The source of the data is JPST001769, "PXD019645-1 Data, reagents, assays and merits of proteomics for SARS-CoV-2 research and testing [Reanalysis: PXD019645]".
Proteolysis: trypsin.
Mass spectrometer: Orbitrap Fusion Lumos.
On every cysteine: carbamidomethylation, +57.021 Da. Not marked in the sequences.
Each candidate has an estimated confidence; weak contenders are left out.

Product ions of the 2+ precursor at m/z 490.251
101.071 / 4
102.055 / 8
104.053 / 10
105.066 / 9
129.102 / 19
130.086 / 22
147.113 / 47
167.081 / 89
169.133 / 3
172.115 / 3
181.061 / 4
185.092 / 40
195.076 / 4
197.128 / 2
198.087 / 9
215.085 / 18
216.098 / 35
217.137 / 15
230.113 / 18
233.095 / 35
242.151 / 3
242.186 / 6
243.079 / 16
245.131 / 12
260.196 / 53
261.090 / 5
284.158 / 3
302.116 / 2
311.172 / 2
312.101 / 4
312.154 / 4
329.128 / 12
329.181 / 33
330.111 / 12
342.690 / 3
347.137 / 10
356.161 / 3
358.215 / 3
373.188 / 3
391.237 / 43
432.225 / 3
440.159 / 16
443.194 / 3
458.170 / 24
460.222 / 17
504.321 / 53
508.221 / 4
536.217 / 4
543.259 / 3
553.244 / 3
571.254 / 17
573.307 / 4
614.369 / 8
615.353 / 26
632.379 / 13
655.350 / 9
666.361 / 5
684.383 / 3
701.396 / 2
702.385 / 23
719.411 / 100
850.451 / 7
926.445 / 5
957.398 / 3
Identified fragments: 101.071 imm. Q, 102.055 a1, 104.053 imm. M, 129.102 y1-H2O, 130.086 y1-NH3, 147.113 y1, 198.087 SQ-H2O internal, 216.098 SQ internal, 217.137 LM-CO internal, 233.095 a2, 242.151 QL internal, 242.186 y2-H2O, 243.079 b2-H2O, 245.131 LM internal, 260.196 y2, 261.090 b2, 311.172 SQL-H2O internal, 329.128 MSQ-H2O internal, 329.181 SQL internal, 330.111 b3-H2O, 347.137 MSQ internal, 358.215 LML internal, 373.188 QLM internal, 391.237 y3, 458.170 b4-H2O, 460.222 MSQL internal, 504.321 y4, 571.254 b5-H2O, 615.353 y5-NH3, 632.379 y5, 701.396 y6-H2O, 702.385 y6-NH3, 719.411 y6, 850.451 y7
Best hit: EMSQLMLK
How sure: 0.99
Modifications: none | Share of listed intensity explained: 71% | Bond coverage: 7 of 7 | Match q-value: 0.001 | Observed mass: 978.487 Da